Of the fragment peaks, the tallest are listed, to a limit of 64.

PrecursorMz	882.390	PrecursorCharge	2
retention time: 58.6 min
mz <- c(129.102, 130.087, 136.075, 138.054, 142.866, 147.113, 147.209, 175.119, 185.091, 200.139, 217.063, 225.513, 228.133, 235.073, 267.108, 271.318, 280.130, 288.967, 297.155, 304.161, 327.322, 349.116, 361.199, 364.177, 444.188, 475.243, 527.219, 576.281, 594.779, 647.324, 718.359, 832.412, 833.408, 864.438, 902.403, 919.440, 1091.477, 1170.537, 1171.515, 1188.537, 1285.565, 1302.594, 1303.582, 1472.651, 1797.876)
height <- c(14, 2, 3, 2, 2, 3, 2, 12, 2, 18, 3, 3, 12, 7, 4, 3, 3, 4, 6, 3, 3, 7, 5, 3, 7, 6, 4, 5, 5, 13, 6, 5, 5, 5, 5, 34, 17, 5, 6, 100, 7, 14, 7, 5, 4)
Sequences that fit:
- NLSM(+15.99)NPGDSNAATNWR	99%
Modifications: oxidation on M4 | Elemental formula: C71H110N24O27S | Theoretical neutral mass: 1762.7693 Da | Taxon: Mytilus edulis | Residues whose order the peaks leave open: N1-L2, S3-M4, G7-D8
Interpreted peaks:
175.12: y1
200.14: a2
217.06: int(SM(+15.99)-H2O)
228.13: b2
235.07: int(SM(+15.99))
297.16: b3-H2O
349.12: int(SM(+15.99)N)
361.20: y2
444.19: b4-H2O
475.24: y3
576.28: y4
594.78: y11++
647.32: y5
718.36: y6
832.41: y7
902.40: y8-NH3
919.44: y8
1091.48: y10
1170.54: y11-H2O
1171.52: y11-NH3
1188.54: y11
1285.57: y12-NH3
1302.59: y12
1472.65: y14-CH4SO

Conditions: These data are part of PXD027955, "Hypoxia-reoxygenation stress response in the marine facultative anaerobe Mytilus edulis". The sample is from Mytilus edulis. Sample conditions: material: digestive gland mitochondria; extract: phosphoprotein enrichment; treatment: hypoxia-reoxygenation (10 min anoxia, 15 min reoxygenation). The protease used was trypsin. MS instrument: Q Exactive.